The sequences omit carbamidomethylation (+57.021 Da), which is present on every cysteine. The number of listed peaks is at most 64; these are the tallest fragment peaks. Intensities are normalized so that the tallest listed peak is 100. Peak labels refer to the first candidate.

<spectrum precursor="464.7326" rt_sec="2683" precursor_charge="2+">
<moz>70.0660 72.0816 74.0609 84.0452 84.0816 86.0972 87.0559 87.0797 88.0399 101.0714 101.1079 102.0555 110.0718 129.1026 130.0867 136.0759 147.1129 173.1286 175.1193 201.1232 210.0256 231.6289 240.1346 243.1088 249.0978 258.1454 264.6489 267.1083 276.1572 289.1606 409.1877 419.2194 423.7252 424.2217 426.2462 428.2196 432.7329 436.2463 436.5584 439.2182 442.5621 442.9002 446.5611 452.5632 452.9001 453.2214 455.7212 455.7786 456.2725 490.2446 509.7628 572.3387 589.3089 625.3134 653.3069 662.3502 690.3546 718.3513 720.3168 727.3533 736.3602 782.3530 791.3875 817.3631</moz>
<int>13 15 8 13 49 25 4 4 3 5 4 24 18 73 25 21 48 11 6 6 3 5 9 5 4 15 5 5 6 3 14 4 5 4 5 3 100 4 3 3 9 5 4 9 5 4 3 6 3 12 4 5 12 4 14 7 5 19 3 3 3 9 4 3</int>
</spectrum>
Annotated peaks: 147.1129 = y1, 276.1572 = y2, 439.2182 = y3, 625.3134 = y5, 490.2446 = b4, 653.3069 = b5, 782.3530 = b6, 129.1026 = y1-H2O, 130.0867 = y1-NH3, 258.1454 = y2-H2O, 426.2462 = b4-CH4SO, 589.3089 = b5-CH4SO, 718.3513 = b6-CH4SO, 432.7329 = precursor-CH4SO++, 455.7212 = precursor-H2O++, 72.0816 = imm. V, 84.0452 = imm. E-H2O, 84.0816 = imm. K-NH3, 101.1079 = imm. K, 102.0555 = imm. E, 136.0759 = imm. Y
Ranked matches:
* RM[Oxidation]SVYEK (99%)
PTMs: oxidation on M2
Chemical formula: C39H65N11O13S
Calculated mass: 927.4484 Da
Mass error: +2.4 ppm
Matched intensity: 65%
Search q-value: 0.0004
Protein match: RNA polymerase-associated protein RTF1 (RTF1, P53064)
Organism: Saccharomyces cerevisiae
Precursor neutral mass: 927.451 Da
Order not fixed by the main ion series: R1-M2, S3-V4

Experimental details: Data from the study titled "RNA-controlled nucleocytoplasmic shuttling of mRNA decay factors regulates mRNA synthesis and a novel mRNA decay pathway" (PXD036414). Sample source (organism): Saccharomyces cerevisiae. Recorded for this sample: treatment: anti-FLAG pull-down (bait Xrn1-FLAG); extract: SDS-PAGE in-gel tryptic digest. Peptides were generated by digestion with trypsin. For these measurements the instrument was Q Exactive and fragmentation was done by HCD.